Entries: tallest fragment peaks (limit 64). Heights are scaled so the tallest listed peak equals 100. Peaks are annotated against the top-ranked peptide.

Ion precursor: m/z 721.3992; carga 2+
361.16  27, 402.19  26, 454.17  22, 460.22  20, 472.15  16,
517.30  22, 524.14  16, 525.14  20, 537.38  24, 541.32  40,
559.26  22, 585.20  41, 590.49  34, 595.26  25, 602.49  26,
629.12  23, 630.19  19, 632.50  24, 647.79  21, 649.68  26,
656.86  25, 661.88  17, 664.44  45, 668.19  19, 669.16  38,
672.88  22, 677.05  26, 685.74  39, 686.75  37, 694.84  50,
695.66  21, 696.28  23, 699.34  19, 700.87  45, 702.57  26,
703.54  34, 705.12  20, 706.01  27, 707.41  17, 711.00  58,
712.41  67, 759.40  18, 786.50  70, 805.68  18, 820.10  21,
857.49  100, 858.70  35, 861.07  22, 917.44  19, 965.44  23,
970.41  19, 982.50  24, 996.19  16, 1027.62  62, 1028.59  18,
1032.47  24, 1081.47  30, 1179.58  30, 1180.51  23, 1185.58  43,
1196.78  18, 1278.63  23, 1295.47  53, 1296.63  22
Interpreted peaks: 361.16 [y3 +DVK] | 460.22 [y4 +V] | 559.26 [y5 +V] | 786.50 [y7 +NL] | 857.49 [y8 +A] | 970.41 [y9 +I] | 1027.62 [y10 +G] | 685.74 [y13^2 +N[+0.9840]DI] | 472.15 [b5] | 585.20 [b6 +I] | 982.50 [b10] | 1081.47 [b11 +V] | 454.17 [b5-H2O] | 965.44 [b10-NH3] | 1179.58 [b12-NH3] | 1278.63 [b13-NH3] | 712.41 [precursor-H2O^2] | 1028.59 [y10+i] | 1180.51 [b12-NH3+i]
ID: AN[+0.9840]DIGIANLVVDVK, fairly confident, 90%
PTMs: deamidation on N2
Molecular formula: C63H108N16O22
Monoisotopic mass: 1440.7824 Da
Cleavages seen: 8 of 13
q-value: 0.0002
Precursor neutral mass: 1440.784 Da
Order not shown by the fragments: N2-I4, N8-L9, D12-K14

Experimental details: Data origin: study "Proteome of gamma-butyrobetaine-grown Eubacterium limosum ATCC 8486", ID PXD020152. Sampled organism(s): Eubacterium limosum. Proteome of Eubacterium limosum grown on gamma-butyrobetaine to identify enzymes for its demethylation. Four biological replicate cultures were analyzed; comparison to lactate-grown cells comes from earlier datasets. Cleaved with trypsin. Measured on Orbitrap Fusion. Fragments were measured at unit resolution, so match them within 0.5 m/z.